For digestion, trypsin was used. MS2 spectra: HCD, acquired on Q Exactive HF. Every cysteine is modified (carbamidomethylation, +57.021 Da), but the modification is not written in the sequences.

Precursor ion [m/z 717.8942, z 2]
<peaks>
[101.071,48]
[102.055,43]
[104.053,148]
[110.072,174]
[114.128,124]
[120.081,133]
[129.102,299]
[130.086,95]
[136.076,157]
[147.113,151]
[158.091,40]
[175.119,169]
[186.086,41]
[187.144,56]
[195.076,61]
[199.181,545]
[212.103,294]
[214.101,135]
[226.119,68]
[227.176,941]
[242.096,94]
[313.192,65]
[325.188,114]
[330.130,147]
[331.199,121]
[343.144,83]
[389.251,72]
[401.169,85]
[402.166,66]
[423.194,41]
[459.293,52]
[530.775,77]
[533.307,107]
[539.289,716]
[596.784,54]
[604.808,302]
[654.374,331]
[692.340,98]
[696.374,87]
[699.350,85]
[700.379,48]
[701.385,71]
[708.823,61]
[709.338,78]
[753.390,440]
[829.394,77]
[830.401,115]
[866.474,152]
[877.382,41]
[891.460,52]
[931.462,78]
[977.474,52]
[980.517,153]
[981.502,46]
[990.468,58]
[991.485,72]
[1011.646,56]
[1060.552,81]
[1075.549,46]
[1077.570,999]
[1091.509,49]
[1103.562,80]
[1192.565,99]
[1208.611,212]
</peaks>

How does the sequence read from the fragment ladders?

The 2+ precursor at m/z 717.8942 corresponds to a neutral mass of 1433.774 Da.

Here is the y series, read from the C-terminus and starting from water plus a proton (19.018):
y1 147.113: +128.095 = K
y3 389.251: +242.138 = a gap (could be E + L/I, or K + N, in either order)
y5 533.307: +144.056 = a gap (could be G + S, in either order)
y6 696.374: +163.067 = Y
y7 753.390: +57.016 = G
y8 866.474: +113.084 = L/I
y9 980.517: +114.043 = N
y10 1077.570: +97.053 = P
y11 1208.611: +131.041 = M
Last y ion to MH+: 226.17 = perhaps L/I + L/I

These singly charged ions give only part of the sequence: [226.17 Da]MPNLGY[144.056 Da][242.138 Da]K. L is written for L/I.

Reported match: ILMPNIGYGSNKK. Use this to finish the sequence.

IL accounts for the 226.17 gap (calc. 226.168).
GS accounts for the 144.056 gap (calc. 144.053).
NK accounts for the 242.138 gap (calc. 242.138).
Whole peptide: calculated 1433.770 Da, measured 1433.774.

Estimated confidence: firm, 99%
Assigned peaks: 104.053 = M immonium; 129.102 = y(1)-H2O+; 130.086 = y(1)-NH3+; 136.076 = Y immonium; 147.113 = y(1)+; 199.181 = a(2)+; 212.103 = internal-PN; 227.176 = b(2)+; 325.188 = internal-PNI; 343.144 = internal-MPN; 389.251 = y(3)+; 530.775 = y(10)-NH3++; 533.307 = y(5)+; 539.289 = y(10)++; 604.808 = y(11)++; 696.374 = y(6)+; 753.390 = y(7)+; 866.474 = y(8)+; 980.517 = y(9)+; 1060.552 = y(10)-NH3+; 1077.570 = y(10)+; 1208.611 = y(11)+